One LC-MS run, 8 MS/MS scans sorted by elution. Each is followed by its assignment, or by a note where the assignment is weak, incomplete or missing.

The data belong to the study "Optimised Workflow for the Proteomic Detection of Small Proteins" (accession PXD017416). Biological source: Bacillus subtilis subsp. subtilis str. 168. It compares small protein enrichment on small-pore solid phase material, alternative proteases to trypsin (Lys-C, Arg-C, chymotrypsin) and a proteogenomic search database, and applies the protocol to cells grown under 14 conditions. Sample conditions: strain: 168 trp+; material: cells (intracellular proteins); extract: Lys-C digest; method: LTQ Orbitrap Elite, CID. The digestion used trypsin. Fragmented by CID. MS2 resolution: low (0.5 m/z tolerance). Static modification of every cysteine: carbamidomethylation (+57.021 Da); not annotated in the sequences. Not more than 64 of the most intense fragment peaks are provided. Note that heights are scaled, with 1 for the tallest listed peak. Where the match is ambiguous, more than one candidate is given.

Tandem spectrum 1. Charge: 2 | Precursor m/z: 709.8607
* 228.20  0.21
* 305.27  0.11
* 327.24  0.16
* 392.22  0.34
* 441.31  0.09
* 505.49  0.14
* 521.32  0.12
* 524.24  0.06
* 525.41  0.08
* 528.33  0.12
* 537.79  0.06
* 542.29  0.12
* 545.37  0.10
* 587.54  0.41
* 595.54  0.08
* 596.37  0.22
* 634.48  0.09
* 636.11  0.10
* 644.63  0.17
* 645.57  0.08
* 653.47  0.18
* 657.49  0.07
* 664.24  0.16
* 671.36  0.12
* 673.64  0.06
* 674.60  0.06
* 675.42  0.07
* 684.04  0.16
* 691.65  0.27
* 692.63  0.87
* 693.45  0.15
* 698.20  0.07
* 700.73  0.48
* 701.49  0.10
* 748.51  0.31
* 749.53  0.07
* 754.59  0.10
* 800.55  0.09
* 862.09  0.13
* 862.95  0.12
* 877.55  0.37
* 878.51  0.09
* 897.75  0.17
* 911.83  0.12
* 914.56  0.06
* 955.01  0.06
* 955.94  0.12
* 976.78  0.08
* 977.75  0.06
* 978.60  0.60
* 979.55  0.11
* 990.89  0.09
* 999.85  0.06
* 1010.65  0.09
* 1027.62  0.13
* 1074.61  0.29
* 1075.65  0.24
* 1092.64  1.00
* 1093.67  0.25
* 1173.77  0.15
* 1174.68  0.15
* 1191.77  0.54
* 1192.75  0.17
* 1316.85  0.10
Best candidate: INVNTENQ(+0.98)ISSAK (0.85) or INVNTEN(+0.98)QISSAK (0.10)
Too few site-determining ions to place the modification firmly.
PTMs: deamidation on Q8 | Bonds covered: 9 of 12 | Protein: Probable fructose-bisphosphate aldolase (fbaA, P13243) | Observed mass: 1417.707 Da
Annotation (best match):
* 228.20 = b2
* 305.27 = y3
* 327.24 = b3
* 392.22 = y4
* 441.31 = b4
* 505.49 = y5
* 525.41 = b5-NH3
* 537.79 = y10-H2O²⁺
* 542.29 = b5
* 587.54 = y11-H2O²⁺
* 596.37 = y11²⁺
* 634.48 = y6
* 653.47 = b6-H2O or y12²⁺
* 671.36 = b6
* 700.73 = precursor-H2O²⁺
* 748.51 = y7
* 749.53 = y7 M+1
* 877.55 = y8
* 878.51 = y8 M+1
* 914.56 = b8
* 978.60 = y9
* 979.55 = y9 M+1
* 1010.65 = b9-NH3
* 1027.62 = b9
* 1074.61 = y10-H2O
* 1075.65 = y10-H2O M+1
* 1092.64 = y10
* 1093.67 = y10 M+1
* 1173.77 = y11-H2O or a11
* 1174.68 = y11-NH3
* 1191.77 = y11
* 1192.75 = y11 M+1

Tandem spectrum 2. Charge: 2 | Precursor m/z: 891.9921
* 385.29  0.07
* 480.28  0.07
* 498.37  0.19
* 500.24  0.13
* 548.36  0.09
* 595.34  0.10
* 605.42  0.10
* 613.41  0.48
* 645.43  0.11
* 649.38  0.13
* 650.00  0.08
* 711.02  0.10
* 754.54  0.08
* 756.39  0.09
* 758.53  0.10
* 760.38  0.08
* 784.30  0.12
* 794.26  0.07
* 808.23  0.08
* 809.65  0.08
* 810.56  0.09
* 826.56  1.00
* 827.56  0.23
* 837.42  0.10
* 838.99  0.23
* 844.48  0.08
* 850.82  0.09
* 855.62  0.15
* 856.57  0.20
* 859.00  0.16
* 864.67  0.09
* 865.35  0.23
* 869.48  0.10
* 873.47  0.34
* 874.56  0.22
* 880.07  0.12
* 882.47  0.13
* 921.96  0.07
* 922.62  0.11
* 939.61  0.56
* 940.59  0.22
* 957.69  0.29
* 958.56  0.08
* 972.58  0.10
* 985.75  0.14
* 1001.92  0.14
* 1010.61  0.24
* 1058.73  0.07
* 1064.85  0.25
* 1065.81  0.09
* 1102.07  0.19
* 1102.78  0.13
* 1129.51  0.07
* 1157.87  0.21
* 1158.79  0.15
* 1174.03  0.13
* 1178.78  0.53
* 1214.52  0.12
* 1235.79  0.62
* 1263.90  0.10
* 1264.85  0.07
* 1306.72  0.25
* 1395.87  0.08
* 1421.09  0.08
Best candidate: TNFNAGPAALPLEVLQK (0.99)
PTMs: none | Bonds covered: 8 of 16 | Protein: Phosphoserine aminotransferase (serC, P80862) | Observed mass: 1781.970 Da
Annotation:
* 548.36 = b5
* 605.42 = b6
* 711.02 = y14²⁺
* 756.39 = b8-NH3
* 809.65 = y7-NH3
* 826.56 = y7
* 827.56 = y7 M+1
* 844.48 = b9
* 922.62 = y8-NH3
* 939.61 = y8
* 940.59 = y8 M+1
* 1010.61 = y9
* 1178.78 = y11
* 1235.79 = y12
* 1306.72 = y13
* 1395.87 = b14

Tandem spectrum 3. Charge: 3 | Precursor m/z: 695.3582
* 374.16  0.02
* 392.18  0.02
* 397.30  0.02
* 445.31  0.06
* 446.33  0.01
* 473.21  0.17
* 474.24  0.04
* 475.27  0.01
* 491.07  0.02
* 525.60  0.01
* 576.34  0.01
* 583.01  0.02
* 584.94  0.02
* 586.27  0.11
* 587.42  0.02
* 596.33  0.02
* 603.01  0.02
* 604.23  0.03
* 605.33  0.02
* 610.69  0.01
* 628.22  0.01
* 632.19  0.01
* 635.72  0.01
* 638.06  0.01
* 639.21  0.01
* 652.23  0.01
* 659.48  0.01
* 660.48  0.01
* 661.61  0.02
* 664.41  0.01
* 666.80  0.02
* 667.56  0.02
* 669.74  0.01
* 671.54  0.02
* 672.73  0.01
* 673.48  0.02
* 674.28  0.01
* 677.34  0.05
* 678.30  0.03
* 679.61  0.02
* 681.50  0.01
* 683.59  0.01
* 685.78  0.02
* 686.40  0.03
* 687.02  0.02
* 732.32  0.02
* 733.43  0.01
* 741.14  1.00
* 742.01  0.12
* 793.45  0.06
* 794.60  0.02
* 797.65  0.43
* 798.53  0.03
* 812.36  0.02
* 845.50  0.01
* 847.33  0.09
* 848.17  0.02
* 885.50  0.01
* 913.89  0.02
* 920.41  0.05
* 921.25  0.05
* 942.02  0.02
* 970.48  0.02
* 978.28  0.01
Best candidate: EDFVLPGYRDVPQLIWH (0.99)
PTMs: none | Bonds covered: 6 of 16 | Protein: Pyruvate dehydrogenase E1 component subunit alpha (pdhA, P21881) | Observed mass: 2083.053 Da
Annotation:
* 397.30 = y6²⁺
* 473.21 = b4-H2O
* 474.24 = b4-H2O M+1
* 491.07 = b4
* 586.27 = b5-H2O
* 587.42 = b5-H2O M+1
* 604.23 = b5
* 741.14 = y12²⁺
* 793.45 = y6
* 794.60 = y6 M+1
* 797.65 = y13²⁺
* 847.33 = y14²⁺
* 920.41 = y15²⁺
* 921.25 = b8

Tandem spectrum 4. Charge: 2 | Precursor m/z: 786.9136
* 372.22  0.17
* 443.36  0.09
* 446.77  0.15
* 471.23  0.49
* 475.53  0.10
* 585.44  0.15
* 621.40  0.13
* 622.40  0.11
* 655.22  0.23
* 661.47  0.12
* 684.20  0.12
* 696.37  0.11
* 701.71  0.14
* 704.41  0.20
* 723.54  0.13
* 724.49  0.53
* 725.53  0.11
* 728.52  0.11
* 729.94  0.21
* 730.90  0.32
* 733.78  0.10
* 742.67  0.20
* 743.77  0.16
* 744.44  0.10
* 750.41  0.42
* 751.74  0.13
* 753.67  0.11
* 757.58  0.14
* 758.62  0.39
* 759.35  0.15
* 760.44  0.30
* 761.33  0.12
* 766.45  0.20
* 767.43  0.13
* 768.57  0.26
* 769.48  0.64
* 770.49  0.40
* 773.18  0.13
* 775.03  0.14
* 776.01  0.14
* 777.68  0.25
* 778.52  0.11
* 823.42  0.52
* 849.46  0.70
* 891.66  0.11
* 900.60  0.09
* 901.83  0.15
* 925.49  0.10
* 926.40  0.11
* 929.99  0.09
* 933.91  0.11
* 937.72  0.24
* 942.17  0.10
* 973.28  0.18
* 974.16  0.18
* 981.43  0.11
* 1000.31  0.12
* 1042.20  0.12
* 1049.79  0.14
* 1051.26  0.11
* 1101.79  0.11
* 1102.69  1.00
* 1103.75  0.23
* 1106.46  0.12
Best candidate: LEEVPGVVEVEQVF (0.60) or none of these (0.40)
Observed mass: 1571.813 Da
Annotation:
* 372.22 = b3
* 443.36 = a4
* 471.23 = b4
* 621.40 = y5
* 724.49 = b7
* 725.53 = b7 M+1
* 750.41 = y6
* 823.42 = b8
* 849.46 = y7
* 1102.69 = y10
* 1103.75 = y10 M+1

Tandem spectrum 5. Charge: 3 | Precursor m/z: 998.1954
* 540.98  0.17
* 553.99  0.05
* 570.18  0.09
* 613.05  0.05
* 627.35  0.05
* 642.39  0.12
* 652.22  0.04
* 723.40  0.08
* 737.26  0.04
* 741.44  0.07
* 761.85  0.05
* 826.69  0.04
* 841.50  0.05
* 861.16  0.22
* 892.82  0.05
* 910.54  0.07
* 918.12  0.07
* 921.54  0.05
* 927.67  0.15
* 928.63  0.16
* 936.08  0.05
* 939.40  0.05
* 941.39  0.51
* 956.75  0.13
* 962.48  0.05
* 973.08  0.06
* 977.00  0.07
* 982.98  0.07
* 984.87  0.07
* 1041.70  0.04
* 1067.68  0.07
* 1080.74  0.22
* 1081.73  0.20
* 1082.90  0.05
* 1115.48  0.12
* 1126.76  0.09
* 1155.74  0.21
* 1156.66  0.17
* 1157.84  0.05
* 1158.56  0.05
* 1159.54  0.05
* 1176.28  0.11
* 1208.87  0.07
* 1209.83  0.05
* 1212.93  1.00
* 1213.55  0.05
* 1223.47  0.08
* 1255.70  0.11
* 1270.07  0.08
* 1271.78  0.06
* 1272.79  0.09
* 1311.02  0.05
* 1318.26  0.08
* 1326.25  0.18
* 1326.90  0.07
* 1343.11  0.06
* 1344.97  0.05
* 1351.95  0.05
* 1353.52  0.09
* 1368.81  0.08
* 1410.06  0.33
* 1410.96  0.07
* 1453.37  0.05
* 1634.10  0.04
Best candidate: NNILSQASQ(+0.98)AMLAQANQQPQNVLQLLR (0.30) or NNILSQASQAMLAQANQ(+0.98)QPQNVLQLLR (0.10) or NNILSQASQAMLAQAN(+0.98)QQPQNVLQLLR (0.10) or NNILSQ(+0.98)ASQAMLAQANQQPQNVLQLLR (0.10) or none of these (0.40)
Too few site-determining ions to place the modification firmly.
Observed mass: 2991.564 Da
Annotation (best match):
* 540.98 = y9²⁺
* 642.39 = y5
* 861.16 = y15²⁺
* 1080.74 = y9
* 1126.76 = y20²⁺ or b21²⁺
* 1176.28 = b22²⁺
* 1208.87 = y10
* 1209.83 = y10 M+1
* 1255.70 = b12-NH3
* 1272.79 = b12
* 1326.25 = y24²⁺
* 1353.52 = b25²⁺
* 1410.06 = b26²⁺

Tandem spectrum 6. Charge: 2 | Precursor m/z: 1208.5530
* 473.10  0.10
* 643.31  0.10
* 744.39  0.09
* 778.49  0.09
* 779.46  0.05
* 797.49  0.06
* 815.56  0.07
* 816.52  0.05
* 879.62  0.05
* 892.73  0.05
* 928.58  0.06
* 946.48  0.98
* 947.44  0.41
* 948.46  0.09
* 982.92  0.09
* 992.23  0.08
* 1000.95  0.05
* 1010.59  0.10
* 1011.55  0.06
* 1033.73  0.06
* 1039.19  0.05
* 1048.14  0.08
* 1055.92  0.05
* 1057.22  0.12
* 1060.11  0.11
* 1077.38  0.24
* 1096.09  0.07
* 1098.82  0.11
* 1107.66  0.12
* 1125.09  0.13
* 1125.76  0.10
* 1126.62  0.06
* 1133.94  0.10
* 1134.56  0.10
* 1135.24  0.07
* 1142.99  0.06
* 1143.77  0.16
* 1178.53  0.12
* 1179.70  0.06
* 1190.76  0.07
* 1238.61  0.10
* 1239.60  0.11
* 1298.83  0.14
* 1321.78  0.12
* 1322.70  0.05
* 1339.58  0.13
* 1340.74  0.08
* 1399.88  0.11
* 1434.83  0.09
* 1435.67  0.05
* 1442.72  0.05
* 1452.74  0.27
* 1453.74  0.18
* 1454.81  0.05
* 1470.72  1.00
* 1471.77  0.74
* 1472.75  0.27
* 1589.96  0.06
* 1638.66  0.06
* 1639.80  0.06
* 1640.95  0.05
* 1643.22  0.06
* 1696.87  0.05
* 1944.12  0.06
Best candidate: EHSPDLVTMDITMPEMDGITAL (0.99)
PTMs: none | Bonds covered: 10 of 21 | Protein: Chemotaxis protein CheY (cheY, P24072) | Observed mass: 2415.091 Da
Annotation:
* 778.49 = b7
* 779.46 = b7 M+1
* 879.62 = b8
* 928.58 = y9-H2O
* 946.48 = y9
* 947.44 = y9 M+1
* 1010.59 = b9
* 1011.55 = b9 M+1
* 1057.22 = b19²⁺
* 1077.38 = y10
* 1107.66 = b20²⁺ or b10-H2O
* 1125.76 = b10
* 1126.62 = b10 M+1
* 1135.24 = y21-H2O²⁺
* 1142.99 = b21²⁺
* 1178.53 = y11
* 1179.70 = y11 M+1
* 1238.61 = b11
* 1321.78 = b12-H2O
* 1322.70 = b12-H2O M+1
* 1339.58 = b12
* 1340.74 = b12 M+1
* 1442.72 = a13
* 1452.74 = b13-H2O
* 1453.74 = b13-H2O M+1
* 1470.72 = b13
* 1471.77 = b13 M+1
* 1638.66 = y15
* 1639.80 = y15 M+1
* 1696.87 = b15

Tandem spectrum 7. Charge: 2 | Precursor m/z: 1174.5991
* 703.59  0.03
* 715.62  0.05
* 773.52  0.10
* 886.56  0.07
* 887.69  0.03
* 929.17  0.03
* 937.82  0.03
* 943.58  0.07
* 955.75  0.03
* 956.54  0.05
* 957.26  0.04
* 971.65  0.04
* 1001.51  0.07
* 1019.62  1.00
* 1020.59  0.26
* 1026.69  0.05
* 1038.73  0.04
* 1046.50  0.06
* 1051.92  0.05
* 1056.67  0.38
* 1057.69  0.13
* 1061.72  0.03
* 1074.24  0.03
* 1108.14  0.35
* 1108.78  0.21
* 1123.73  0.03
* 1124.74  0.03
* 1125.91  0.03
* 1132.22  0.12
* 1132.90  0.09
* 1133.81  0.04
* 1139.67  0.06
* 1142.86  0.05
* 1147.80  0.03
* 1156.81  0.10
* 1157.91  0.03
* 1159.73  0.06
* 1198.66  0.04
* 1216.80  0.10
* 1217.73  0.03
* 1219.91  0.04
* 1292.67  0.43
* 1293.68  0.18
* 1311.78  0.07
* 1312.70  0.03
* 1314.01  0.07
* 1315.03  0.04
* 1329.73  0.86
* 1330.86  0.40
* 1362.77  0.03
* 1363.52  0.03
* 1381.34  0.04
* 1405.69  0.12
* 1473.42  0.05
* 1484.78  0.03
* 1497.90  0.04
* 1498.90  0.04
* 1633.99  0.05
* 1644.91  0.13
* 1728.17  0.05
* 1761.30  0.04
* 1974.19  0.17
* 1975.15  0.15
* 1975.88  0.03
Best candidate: GFVAPSGVDLICIPAFTDIQID (0.90)
PTMs: only the fixed ones | Bonds covered: 7 of 21 | Protein: Stage V sporulation protein S (spoVS, P45693) | Observed mass: 2347.184 Da
Annotation:
* 715.62 = b8
* 943.58 = b10
* 1001.51 = y9-H2O
* 1019.62 = y9
* 1020.59 = y9 M+1
* 1038.73 = b11-H2O
* 1056.67 = b11
* 1057.69 = b11 M+1
* 1132.90 = y10
* 1133.81 = y10 M+1
* 1198.66 = b12-H2O
* 1216.80 = b12
* 1217.73 = b12 M+1
* 1292.67 = y11
* 1293.68 = y11 M+1
* 1311.78 = b13-H2O
* 1312.70 = b13-H2O M+1
* 1329.73 = b13
* 1330.86 = b13 M+1
* 1405.69 = y12
* 1497.90 = b15
* 1498.90 = b15 M+1
* 1633.99 = y14
* 1644.91 = b16
* 1728.17 = b17-H2O
* 1974.19 = b19 or y18

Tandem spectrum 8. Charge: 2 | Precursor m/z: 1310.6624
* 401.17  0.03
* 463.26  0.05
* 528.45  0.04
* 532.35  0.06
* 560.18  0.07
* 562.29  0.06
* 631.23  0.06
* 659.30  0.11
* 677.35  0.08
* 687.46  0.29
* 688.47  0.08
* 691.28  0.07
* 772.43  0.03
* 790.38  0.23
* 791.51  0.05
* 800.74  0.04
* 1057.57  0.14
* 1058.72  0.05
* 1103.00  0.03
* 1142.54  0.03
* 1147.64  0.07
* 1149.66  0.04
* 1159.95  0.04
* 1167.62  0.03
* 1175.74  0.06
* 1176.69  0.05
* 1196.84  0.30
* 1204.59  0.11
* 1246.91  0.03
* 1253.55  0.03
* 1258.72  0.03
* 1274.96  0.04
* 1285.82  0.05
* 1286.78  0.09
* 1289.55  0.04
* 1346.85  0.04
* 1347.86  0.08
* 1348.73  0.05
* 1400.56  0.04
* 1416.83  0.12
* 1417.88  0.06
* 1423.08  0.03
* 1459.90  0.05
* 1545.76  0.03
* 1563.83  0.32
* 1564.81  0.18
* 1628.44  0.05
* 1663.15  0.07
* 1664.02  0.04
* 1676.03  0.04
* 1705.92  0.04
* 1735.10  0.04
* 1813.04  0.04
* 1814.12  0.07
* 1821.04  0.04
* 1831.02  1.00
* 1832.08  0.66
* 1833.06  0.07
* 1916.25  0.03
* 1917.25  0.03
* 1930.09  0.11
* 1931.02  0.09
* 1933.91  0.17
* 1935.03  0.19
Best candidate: DLPAYMVPAVFIQMDELPLTGN(+0.98)GK (0.90)
PTMs: deamidation on N22 | Bonds covered: 9 of 23 | Protein: Surfactin synthase subunit 1 (srfAA, P27206) | Observed mass: 2619.310 Da
Annotation:
* 532.35 = a5
* 560.18 = b5
* 687.46 = y7
* 688.47 = y7 M+1
* 691.28 = b6
* 772.43 = b7-H2O
* 790.38 = b7
* 791.51 = b7 M+1
* 800.74 = y8
* 1057.57 = b10
* 1058.72 = b10 M+1
* 1175.74 = y11
* 1196.84 = y22²⁺
* 1204.59 = b11
* 1286.78 = y12-NH3
* 1416.83 = y13
* 1545.76 = y14-H2O
* 1563.83 = y14
* 1564.81 = y14 M+1
* 1813.04 = y17-H2O
* 1821.04 = b16
* 1831.02 = y17
* 1832.08 = y17 M+1
* 1930.09 = y18
* 1931.02 = y18 M+1
* 1933.91 = b17
* 1935.03 = b17 M+1